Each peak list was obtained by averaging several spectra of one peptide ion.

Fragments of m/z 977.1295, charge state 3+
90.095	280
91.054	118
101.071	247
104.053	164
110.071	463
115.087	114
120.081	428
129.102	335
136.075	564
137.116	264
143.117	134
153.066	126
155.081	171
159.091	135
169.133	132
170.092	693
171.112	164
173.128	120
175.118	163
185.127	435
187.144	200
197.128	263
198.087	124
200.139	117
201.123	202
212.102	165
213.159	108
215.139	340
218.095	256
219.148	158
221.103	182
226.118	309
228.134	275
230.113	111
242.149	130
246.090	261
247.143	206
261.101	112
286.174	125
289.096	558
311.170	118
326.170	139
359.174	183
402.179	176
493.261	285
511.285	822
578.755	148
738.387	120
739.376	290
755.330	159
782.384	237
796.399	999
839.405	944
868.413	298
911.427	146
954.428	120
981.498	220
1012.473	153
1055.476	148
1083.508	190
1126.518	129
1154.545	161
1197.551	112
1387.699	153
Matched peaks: 101.071 imm. Q, 104.053 imm. M, 578.755 y10-NH3++, 868.413 y7-H2O+
Putative peptide: [Succinyl]-NMITGAAQMDGAILVVAATDGPMPQTR[Succinyl]
Chance of being right: 60%
Also possible: VDGKMVFERDM[Oxidation]EMLAPGYTQTLEPR 15%
More than one peptide fits the precursor and some of the fragments.

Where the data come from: The sample was sourced from Escherichia coli. Precursor fragmentation: HCD.